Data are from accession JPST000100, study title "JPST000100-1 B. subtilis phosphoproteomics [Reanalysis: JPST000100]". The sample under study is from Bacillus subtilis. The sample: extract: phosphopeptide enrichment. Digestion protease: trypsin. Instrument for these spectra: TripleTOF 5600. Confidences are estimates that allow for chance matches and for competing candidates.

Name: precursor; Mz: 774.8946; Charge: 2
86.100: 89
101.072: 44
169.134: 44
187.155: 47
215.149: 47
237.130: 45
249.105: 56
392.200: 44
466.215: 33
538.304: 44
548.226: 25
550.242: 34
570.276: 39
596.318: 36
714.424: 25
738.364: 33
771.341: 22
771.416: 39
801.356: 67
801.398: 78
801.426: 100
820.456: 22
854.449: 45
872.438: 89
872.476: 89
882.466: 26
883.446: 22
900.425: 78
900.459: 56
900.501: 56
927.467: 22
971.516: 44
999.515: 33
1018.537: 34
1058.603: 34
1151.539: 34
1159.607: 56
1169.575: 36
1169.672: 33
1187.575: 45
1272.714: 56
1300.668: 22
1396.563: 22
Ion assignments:
249.11 y(2)+
801.40 b(9)+
900.46 b(10)+
999.52 b(11)+
1187.58 b(13)+
1300.67 b(14)+
1169.58 b(13)-H2O+
971.52 a(11)+
Ranked matches:
1. EGGRTVGSGVVSTITE (prob. 0.90)
Molecular formula: C63H109N19O26; Mass error: -2.9 ppm; Taxon: Bacillus subtilis; Observed mass: 1547.775 Da; Stretches of unproven order: E1-G9, S12-T13, T15-E16